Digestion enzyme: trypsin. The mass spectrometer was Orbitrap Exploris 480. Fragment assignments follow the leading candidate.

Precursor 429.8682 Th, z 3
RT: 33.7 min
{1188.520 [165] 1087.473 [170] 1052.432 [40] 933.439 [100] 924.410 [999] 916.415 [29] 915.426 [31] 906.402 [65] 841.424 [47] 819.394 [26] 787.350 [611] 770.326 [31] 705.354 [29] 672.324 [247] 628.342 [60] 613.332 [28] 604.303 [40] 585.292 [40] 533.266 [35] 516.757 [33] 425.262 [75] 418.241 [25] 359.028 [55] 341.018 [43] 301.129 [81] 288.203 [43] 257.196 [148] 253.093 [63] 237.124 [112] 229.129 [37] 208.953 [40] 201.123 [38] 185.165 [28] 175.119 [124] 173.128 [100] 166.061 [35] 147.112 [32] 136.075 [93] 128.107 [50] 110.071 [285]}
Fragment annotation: 175.119 is y1, 288.203 is y2, 425.262 is y3, 585.292 is y4, 672.324 is y5, 787.350 is y6, 924.410 is y7, 1087.473 is y8, 1188.520 is y9, 201.123 is b2, 770.326 is y6-NH3, 906.402 is y7-H2O, 173.128 is a2, 253.093 is internal HD, 301.129 is internal YH, 110.071 is immonium H, 136.075 is immonium Y
Ranked matches:
* VTYHDSC(cam)HLR [near certain]
Modifications: carbamidomethylation on C7
Mass error: +0.1 ppm
Intensity explained: 75%
Bonds covered: 9 of 9
Measured neutral mass: 1286.583 Da
Order not shown by the fragments: none